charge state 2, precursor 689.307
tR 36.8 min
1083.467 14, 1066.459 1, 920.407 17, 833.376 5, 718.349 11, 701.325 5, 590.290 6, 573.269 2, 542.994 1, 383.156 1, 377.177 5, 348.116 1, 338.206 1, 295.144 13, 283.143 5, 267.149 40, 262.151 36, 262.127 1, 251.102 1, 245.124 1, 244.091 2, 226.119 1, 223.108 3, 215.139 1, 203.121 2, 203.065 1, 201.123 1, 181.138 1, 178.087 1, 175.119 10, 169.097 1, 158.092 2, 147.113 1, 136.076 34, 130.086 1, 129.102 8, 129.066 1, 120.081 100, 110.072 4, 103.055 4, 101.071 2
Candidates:
1. FFYSDQNVDSR (99%)
Formula: C61H84N16O21
Intensity explained: 89%
Backbone bonds with an ion: 8 of 10
Marked peaks: {"101.071": "immonium Q", "120.081": "immonium F", "136.076": "immonium Y", "158.092": "y1-NH3", "175.119": "y1", "203.065": "internal-SD", "223.108": "internal-YS-CO", "244.091": "internal-DQ", "245.124": "y2-NH3", "251.102": "internal-YS", "262.151": "y2", "267.149": "a2", "295.144": "b2", "377.177": "y3", "573.269": "y5-NH3", "590.290": "y5", "701.325": "y6-NH3", "718.349": "y6", "833.376": "y7", "920.407": "y8", "1083.467": "y9"}

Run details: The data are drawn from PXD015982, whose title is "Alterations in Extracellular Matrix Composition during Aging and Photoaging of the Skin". Organism(s): Homo sapiens. Sample details: material: skin, hip; extract: cellular fraction (NaCl/CHAPS). enzyme=trypsin. Spectra from LTQ Orbitrap Velos.